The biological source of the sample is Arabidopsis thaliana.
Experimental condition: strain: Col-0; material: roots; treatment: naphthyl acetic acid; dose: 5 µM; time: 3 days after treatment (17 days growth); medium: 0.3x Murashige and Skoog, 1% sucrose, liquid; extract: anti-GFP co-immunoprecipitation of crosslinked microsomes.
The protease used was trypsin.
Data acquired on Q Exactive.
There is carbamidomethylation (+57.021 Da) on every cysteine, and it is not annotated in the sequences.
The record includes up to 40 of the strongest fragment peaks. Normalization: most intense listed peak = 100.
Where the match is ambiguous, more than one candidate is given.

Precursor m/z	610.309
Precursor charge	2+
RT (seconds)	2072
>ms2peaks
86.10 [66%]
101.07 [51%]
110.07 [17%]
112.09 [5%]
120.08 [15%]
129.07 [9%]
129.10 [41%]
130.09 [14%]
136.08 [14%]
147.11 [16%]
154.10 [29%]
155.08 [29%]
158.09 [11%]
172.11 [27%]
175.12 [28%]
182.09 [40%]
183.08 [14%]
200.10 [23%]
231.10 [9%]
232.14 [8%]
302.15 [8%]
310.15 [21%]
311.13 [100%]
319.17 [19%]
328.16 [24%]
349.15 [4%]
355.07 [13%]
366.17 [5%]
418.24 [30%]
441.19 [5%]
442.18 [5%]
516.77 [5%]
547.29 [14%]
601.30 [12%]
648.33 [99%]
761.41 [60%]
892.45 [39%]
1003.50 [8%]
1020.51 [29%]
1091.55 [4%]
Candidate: QAQMITEVSGR (confidence 99%)
Molecular formula: C49H86N16O18S | Monoisotopic mass: 1218.6027 Da | Bond coverage: 10 of 10 | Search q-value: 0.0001 | Residues whose order the peaks leave open: none
Interpreted peaks:
m/z 86.10: Imm-L/I
m/z 101.07: a1
m/z 112.09: Imm-R-17
m/z 158.09: y1-17
m/z 172.11: a2
m/z 175.12: y1
m/z 182.09: b2-18
m/z 183.08: b2-17
m/z 200.10: b2
m/z 231.10: internal TE
m/z 232.14: y2
m/z 302.15: y3-17
m/z 310.15: b3-18
m/z 311.13: b3-17
m/z 319.17: y3
m/z 328.16: b3
m/z 418.24: y4
m/z 441.19: b4-18
m/z 442.18: b4-17
m/z 547.29: y5
m/z 601.30: precursor-18^2
m/z 648.33: y6
m/z 761.41: y7
m/z 892.45: y8
m/z 1020.51: y9
m/z 1091.55: y10